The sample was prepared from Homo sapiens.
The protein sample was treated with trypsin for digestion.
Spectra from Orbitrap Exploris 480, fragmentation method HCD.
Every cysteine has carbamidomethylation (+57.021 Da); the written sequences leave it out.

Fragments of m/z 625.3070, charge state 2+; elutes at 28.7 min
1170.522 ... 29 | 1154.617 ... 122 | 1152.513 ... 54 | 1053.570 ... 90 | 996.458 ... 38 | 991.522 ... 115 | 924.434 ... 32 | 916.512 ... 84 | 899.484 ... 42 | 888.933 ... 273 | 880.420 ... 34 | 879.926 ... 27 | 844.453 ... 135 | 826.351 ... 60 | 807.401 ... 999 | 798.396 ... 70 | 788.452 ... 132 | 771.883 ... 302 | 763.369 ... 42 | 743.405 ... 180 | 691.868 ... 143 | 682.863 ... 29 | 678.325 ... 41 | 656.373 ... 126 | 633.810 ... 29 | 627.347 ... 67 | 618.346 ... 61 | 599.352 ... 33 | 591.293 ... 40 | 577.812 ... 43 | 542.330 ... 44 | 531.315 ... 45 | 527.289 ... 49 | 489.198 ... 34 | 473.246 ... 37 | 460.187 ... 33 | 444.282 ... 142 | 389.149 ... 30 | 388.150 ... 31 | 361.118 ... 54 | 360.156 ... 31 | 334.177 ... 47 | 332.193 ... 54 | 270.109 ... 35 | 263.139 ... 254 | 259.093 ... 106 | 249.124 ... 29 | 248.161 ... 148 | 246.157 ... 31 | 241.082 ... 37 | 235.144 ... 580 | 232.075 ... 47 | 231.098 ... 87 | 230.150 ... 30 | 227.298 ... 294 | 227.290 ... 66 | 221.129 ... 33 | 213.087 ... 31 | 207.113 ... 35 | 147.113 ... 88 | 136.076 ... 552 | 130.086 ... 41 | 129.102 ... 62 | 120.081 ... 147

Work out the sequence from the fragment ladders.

In neutral form, the 2+ precursor at m/z 625.3070 has a mass of 1248.599 Da.

The y ions, taken from the C-terminus, build up from water plus a proton (19.018):
y1 147.113: +128.095 = K
y3 332.193: +185.080 = maybe A + N, or G + Q; order not shown
y5 542.330: +210.137 = maybe L/I + P; order not shown
y6 599.352: +57.022 = G
y7 656.373: +57.021 = G
y8 743.405: +87.032 = S
y9 844.453: +101.048 = T
y10 991.522: +147.069 = F
Between the last y ion and the whole peptide (MH+): 258.08 = maybe E + E

The steps fix [gap 258.08]FTSGG[gap 210.137][gap 185.080]K, where a mass stands for residues that they leave open.

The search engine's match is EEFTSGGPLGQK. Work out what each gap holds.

- EE: calculated 258.085, observed 258.08
- PL: calculated 210.137, observed 210.137
- GQ: calculated 185.080, observed 185.080
The peptide's calculated mass is 1248.599 Da.

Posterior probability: 0.99
Explained peaks:
- immonium F, 120.081
- y1-H2O, 129.102
- y1-NH3, 130.086
- y1, 147.113
- a2, 231.098
- b2-H2O, 241.082
- b2, 259.093
- y3, 332.193
- b3-H2O, 388.150
- b4-H2O, 489.198
- y5, 542.330
- y6, 599.352
- y7, 656.373
- y8, 743.405
- y9, 844.453
- y10, 991.522